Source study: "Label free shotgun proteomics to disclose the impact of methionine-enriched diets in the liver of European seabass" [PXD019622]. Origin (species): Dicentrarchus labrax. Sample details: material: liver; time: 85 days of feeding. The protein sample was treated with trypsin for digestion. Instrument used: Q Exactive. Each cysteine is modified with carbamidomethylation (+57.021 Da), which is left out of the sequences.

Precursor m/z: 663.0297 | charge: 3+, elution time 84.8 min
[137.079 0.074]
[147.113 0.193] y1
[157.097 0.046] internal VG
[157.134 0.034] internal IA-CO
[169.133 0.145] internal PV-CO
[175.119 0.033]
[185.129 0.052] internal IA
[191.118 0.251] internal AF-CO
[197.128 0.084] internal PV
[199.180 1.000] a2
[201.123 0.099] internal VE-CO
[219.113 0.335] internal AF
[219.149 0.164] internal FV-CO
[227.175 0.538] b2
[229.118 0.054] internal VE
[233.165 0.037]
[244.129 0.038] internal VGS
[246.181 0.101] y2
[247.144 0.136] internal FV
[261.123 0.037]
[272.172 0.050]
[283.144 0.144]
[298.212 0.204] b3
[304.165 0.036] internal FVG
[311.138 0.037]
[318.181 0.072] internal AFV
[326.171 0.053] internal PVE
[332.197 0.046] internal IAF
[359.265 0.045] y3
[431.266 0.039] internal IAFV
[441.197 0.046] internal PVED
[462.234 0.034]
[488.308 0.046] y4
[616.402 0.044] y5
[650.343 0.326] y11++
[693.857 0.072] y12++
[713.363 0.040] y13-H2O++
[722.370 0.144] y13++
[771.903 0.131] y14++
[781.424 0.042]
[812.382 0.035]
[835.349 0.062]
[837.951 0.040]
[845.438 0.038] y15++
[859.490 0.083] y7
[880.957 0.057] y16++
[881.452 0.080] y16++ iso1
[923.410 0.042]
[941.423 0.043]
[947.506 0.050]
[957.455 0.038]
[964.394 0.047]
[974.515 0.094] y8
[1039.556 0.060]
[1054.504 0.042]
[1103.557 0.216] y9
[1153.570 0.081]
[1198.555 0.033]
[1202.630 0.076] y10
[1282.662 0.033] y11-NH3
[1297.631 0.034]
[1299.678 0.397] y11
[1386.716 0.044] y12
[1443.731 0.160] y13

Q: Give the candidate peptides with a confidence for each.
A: IIAFVGSPVEDNEKELVK (prob. 99%)

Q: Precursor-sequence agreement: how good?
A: The calculated m/z equals 663.0297; accordingly, the error equals 0.0 ppm.